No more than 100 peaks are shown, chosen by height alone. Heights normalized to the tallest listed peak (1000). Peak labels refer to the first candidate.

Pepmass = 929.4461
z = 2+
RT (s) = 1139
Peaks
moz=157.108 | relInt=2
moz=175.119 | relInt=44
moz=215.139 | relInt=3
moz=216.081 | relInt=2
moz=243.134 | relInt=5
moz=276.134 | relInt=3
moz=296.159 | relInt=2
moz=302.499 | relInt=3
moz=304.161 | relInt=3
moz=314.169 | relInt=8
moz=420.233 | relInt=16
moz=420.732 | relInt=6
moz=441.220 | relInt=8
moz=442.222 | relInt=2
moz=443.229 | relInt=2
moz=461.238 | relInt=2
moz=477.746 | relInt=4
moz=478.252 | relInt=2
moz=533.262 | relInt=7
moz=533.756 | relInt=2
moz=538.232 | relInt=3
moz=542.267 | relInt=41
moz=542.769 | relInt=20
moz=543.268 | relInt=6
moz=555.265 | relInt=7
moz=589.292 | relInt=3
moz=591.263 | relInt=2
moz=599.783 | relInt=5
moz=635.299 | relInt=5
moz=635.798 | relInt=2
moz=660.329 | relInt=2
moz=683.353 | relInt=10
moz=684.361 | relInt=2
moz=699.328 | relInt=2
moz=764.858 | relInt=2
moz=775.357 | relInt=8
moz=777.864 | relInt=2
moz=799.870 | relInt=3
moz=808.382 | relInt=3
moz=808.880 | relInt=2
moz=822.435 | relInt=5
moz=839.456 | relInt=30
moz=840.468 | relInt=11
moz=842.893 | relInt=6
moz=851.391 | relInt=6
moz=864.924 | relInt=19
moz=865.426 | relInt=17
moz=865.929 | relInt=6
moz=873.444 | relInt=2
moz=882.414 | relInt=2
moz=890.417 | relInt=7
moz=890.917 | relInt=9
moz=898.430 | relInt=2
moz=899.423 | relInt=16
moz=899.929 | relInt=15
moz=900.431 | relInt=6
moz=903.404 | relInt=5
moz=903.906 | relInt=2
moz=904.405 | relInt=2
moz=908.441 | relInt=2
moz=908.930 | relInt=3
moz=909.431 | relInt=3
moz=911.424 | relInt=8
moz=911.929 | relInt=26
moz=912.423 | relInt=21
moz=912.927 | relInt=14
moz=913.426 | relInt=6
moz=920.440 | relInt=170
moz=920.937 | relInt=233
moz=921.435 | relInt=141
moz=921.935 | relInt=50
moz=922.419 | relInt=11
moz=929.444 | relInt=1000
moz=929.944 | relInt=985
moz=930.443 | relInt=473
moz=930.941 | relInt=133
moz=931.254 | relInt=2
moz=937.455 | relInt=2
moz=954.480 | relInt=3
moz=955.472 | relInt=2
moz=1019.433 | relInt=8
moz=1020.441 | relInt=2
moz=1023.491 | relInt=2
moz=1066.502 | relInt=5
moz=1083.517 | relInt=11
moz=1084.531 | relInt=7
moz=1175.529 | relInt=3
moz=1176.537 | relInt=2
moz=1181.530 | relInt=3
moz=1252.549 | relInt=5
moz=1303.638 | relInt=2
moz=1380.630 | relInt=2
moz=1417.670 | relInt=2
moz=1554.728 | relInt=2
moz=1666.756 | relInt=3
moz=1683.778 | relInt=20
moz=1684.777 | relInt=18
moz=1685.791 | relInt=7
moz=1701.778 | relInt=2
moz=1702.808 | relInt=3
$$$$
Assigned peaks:
precursor++: 929.444
precursor++ M+1: 929.944
precursor++ M+2: 930.443
precursor-NH3++: 920.937
precursor-H2O++: 920.440
precursor-NH3++ M+1: 921.435
precursor++ M+3: 930.941
precursor-NH3++ M+2: 921.935
y1+: 175.119
y8++: 542.267
y6+: 839.456
b14+: 1683.778
y8++ M+1: 542.769
y14++: 864.924
b14+ M+1: 1684.777
y14++ M+1: 865.426
y8+: 1083.517
y5+: 683.353
b7+: 775.357
y3+: 441.220
b9+: 1019.433
b3+: 314.169
y4+: 555.265
b14+ M+2: 1685.791
y8-H2O++: 533.262
y8++ M+2: 543.268
y14++ M+2: 865.929
y10++: 635.299
y8-NH3+: 1066.502
b2+: 243.134
y9++: 599.783
y6-NH3+: 822.435
y10-NH3+: 1252.549
y7++: 477.746
y4-NH3+: 538.232
y2+: 304.161
a2+: 215.139
y9-NH3+: 1181.530
y13-NH3++: 799.870
y13++: 808.382
b5+: 589.292
b14-NH3+: 1666.756
b10+: 1175.529
y7+: 954.480
int. FQ: 276.134
y8-NH3++: 533.756
y11++: 699.328
b6+: 660.329
y10++ M+1: 635.798
y7++ M+1: 478.252
b12+: 1417.670
b10+ M+1: 1176.537
y7-NH3+: 937.455
y13++ M+1: 808.880
b3-H2O+: 296.159
b13+: 1554.728
b11+: 1303.638
b4+: 461.238
y9-NH3++: 591.263
b9+ M+1: 1020.441
y5+ M+1: 684.361
y1-H2O+: 157.108
b13++: 777.864
y3+ M+1: 442.222
y11-NH3+: 1380.630
Peptide: ELAFQADEDRKNHER (confident, 99%)
Calculated mass: 1856.8765 Da
Precursor error: +0.6 ppm
Matched intensity: 94%
Backbone bonds with an ion: 14 of 14
Observed mass: 1856.878 Da
Residues the ladder does not order: none

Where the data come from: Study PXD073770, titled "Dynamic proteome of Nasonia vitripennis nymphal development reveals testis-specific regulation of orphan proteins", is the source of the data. The analysed material came from Nasonia vitripennis. The enzyme used for digestion was trypsin. For these measurements the instrument was Q Exactive HF.